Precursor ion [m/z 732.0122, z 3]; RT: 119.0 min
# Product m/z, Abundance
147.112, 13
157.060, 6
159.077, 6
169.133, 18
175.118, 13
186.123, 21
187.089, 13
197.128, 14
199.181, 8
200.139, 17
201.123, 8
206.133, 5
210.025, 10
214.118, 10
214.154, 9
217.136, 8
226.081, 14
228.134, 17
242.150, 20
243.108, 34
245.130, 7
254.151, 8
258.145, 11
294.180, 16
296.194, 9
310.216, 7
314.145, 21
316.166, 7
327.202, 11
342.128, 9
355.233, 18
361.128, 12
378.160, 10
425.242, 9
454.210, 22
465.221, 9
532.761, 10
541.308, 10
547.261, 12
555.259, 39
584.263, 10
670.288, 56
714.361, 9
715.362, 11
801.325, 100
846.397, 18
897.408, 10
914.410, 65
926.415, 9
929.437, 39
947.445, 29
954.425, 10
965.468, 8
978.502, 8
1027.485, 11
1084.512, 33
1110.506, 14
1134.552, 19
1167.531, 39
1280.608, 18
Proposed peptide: NVKPDEYTYGLLMDTC(cam)FK
ID confidence: almost certain
Not ruled out: nothing close
Monoisotopic mass: 2193.0122 Da | Intensity explained: 56% | Observed mass: 2193.015 Da | Order taken from the database: N1-V2, K3-Y7
Peak identities:
  147.112 y1
  186.123 a2
  214.118 b2
  217.136 LM-CO internal
  245.130 LM internal
  294.180 y2
  342.128 PDE internal
  454.210 y3
  465.221 b8-H2O^2
  555.259 y4
  584.263 b10^2
  670.288 y5
  801.325 y6
  846.397 b7
  914.410 y7
  929.437 b8-H2O
  947.445 b8
  1027.485 y8
  1084.512 y9
  1110.506 b9
  1167.531 b10
  1280.608 b11

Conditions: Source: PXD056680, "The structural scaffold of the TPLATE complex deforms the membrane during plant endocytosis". The sample originates from Arabidopsis thaliana. Purified TPLATE complex crosslinked with DSSO in solution, reduced, alkylated, Trypsin/LysC digested; nanoLC on 50 cm μPAC C18 column, Orbitrap Fusion Lumos data-dependent acquisition with stepped HCD. Proteolysis was carried out with trypsin.